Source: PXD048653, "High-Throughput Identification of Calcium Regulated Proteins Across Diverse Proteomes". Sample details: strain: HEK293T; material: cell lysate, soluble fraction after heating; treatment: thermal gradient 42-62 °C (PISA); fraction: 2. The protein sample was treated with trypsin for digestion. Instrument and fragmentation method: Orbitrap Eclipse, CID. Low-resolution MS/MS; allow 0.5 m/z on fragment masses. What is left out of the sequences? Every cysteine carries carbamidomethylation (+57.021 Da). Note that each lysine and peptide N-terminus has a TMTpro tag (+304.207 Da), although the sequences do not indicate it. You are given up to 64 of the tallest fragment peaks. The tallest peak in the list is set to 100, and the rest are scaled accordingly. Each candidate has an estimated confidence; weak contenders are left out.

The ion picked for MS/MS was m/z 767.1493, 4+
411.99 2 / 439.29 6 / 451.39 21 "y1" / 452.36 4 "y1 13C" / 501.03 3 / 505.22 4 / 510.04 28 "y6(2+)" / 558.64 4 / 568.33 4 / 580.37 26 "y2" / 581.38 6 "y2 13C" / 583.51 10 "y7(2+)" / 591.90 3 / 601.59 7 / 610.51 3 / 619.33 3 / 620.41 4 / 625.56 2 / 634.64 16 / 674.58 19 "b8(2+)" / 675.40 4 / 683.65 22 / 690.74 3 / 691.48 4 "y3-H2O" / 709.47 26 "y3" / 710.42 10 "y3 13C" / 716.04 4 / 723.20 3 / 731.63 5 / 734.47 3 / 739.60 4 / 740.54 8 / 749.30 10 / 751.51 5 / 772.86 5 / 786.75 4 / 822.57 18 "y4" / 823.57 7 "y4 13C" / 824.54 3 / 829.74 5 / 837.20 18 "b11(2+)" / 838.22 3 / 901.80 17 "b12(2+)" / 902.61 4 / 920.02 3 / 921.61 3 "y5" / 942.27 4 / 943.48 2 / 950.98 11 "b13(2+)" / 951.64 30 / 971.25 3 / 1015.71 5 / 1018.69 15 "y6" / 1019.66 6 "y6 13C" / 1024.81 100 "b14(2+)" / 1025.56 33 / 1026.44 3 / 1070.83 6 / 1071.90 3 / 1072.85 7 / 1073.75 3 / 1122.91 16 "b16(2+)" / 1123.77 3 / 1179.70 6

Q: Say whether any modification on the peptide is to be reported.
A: Yes, it carries oxidation on M14.

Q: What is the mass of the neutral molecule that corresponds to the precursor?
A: Neutral mass: 3064.568 Da; formula: (m/z − 1.00728) × 4.

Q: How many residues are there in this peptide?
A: It contains 20 residues.

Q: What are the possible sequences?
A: VWAHYEEQPVEEVM[Oxidation]PVLEEK, probability 99%

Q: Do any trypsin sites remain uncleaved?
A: Zero missed sites.

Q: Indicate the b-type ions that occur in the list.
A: b8, b11, b12, b13, b14 and b16.

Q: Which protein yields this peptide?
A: Staphylococcal nuclease domain-containing protein 1 (SND1, Q7KZF4), residues 657 to 676.

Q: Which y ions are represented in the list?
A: y1, y2, y3, y4, y5, y6 and y7.